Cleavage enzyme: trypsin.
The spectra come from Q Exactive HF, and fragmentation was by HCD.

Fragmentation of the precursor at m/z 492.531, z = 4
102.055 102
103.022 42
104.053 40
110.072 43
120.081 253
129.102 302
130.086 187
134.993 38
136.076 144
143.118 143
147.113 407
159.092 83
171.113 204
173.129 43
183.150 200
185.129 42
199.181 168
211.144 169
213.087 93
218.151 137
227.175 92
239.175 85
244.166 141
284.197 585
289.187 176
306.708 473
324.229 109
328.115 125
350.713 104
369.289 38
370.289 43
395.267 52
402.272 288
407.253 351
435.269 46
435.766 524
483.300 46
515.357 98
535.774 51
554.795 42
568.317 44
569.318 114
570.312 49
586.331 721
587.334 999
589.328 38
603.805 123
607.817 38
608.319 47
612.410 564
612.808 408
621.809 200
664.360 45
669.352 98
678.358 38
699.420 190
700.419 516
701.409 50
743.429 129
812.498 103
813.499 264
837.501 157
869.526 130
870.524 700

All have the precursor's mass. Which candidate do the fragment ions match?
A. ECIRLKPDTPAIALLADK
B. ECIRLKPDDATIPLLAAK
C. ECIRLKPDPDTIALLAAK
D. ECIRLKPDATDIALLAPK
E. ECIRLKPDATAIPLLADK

Choice B, ECIRLKPDDATIPLLAAK. b and y ions matched in the spectrum: 3 for A, 11 for B, 6 for C, 7 for D and 3 for E.

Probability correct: 0.99
Interpreted peaks:
102.055 a1
129.102 y1-H2O
130.086 y1-NH3
147.113 y1
218.151 y2
289.187 y3
306.708 y6 2+
324.229 int(IPL)
328.115 int(PDD)
395.267 int(PLLA)
402.272 y4
515.357 y5
535.774 b9 2+
612.410 y6
612.808 b11-H2O 2+
621.809 b11 2+
669.352 b12-H2O 2+
678.358 b12 2+
743.429 b6